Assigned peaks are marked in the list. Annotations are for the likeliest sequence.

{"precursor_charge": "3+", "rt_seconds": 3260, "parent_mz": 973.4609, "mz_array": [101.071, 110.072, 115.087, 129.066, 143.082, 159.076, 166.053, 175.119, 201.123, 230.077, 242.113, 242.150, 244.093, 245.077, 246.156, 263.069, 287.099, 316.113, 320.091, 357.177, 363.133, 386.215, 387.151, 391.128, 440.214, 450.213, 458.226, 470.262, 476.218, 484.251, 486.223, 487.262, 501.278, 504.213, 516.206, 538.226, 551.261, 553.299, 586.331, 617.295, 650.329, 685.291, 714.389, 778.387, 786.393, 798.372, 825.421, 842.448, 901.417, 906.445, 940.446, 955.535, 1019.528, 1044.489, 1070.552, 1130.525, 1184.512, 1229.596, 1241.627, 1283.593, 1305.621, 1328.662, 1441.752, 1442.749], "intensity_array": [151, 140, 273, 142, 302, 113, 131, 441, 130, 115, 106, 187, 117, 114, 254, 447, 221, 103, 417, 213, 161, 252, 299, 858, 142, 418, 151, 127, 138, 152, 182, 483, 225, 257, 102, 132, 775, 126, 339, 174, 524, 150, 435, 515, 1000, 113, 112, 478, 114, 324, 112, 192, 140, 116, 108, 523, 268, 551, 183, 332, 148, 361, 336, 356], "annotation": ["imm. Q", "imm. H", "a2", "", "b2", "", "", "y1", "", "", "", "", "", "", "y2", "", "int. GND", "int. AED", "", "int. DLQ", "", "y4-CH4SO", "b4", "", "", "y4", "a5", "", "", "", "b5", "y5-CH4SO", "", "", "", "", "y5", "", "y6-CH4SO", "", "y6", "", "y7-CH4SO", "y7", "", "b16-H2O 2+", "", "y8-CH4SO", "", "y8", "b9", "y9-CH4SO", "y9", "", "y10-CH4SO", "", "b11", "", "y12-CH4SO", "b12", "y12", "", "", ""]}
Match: AAEDVIFGHDEVTTGAGNDLQQVTGM[Oxidation]AR, 0.99
Modifications: oxidation on M26; Molecular formula: C121H192N36O46S; Calculated mass: 2917.3512 Da; Share of listed intensity explained: 52%; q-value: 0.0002; Protein match: ATP-dependent zinc metalloprotease FtsH (ftsH, Q31PP7); Position in protein: 495-522; Species: Synechococcus elongatus; Precursor neutral mass: 2917.361 Da; Residues whose order the peaks leave open: E3-D4, I6-H9, D10-E11, T13-A16, G17-D19, G25-M26

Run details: Sample origin: Synechococcus elongatus PCC 7942 = FACHB-805. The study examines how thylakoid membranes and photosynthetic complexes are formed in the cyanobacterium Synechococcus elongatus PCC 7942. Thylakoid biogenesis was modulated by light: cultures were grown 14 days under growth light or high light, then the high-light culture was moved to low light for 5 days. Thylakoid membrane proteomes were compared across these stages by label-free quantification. Conditions of this sample: strain: PCC 7942; material: isolated thylakoid membranes; genotype: wild type; medium: BG11; treatment: growth light (40 µmol photons m-2 s-1); time: 14 days. Protein cleavage by trypsin. MS used: Q Exactive.